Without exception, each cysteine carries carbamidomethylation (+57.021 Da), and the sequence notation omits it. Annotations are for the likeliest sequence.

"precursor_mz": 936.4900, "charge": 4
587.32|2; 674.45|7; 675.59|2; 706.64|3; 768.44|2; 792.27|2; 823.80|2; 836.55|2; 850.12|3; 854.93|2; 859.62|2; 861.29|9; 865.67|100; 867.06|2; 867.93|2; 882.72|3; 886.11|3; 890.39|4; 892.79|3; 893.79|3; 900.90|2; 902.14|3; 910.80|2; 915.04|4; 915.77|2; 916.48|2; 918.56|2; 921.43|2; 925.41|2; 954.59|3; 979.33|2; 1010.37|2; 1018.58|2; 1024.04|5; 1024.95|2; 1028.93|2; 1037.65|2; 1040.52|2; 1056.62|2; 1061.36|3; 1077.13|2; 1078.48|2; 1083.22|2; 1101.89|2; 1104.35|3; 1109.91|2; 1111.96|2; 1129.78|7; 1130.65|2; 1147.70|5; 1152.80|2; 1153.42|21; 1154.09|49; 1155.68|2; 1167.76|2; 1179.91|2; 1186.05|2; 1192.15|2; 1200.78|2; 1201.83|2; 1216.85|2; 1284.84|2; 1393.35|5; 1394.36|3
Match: unknown
Precursor neutral mass: 3741.931 Da

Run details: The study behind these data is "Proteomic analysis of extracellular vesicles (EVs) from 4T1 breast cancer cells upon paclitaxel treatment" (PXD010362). Taxon: Mus musculus. The study asks how chemotherapy changes the protein cargo of extracellular vesicles released by mouse 4T1 breast cancer cells. Cells were treated for 72 h with paclitaxel or its vehicle, cremophor, and EVs were isolated by ultracentrifugation for proteomics. Two acquisition batches each hold paired paclitaxel and vehicle samples. Conditions of this sample: strain: 4T1; material: extracellular vesicles; treatment: vehicle (cremophor); time: 72 h; medium: EV-depleted medium with 5% FBS. Which instrument? LTQ Orbitrap Elite. Fragments were measured at unit resolution, so match them within 0.5 m/z.